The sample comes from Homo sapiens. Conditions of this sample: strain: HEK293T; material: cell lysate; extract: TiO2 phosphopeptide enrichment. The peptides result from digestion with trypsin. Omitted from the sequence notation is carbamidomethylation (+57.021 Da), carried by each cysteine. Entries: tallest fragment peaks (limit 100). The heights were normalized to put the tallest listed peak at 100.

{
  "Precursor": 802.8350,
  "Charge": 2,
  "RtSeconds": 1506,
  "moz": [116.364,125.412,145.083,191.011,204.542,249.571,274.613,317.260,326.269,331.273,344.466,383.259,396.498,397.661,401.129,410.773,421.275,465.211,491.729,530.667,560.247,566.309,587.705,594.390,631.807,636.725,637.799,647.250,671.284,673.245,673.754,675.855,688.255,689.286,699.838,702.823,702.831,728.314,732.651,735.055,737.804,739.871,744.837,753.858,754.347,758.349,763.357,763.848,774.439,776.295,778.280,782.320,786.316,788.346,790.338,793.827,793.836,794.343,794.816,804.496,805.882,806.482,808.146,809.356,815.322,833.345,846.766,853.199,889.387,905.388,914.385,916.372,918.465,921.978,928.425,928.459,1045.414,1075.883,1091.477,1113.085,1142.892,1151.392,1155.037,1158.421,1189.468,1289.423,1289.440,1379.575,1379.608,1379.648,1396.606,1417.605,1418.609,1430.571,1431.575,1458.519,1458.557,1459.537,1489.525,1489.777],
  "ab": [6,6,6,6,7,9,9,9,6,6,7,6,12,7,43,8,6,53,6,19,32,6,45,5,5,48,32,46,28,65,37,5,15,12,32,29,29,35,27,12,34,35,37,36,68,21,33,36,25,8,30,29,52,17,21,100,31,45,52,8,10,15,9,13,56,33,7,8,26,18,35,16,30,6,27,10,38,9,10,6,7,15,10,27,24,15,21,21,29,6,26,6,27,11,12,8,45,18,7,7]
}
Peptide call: MGNIY[+79.9663]RTEY[+79.9663]GLK (very high)
Modifications: phosphorylation on Y5 and phosphorylation on Y9; Molecular formula: C64H103N17O25P2S; Precursor mass error: +3.0 ppm; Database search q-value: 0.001; Precursor neutral mass: 1603.655 Da; Stretches of unproven order: M1-I4, Y5-R6, Y9-L11
Peak annotations: 560.247 y4; 689.286 y5; 790.338 y6; 1189.468 y8; 815.322 b6; 916.372 b7; 1045.414 b8; 1458.557 b11; 671.284 y5-H2O; 928.425 y7-H2O; 465.211 y7-NH3++; 793.827 precursor-H2O++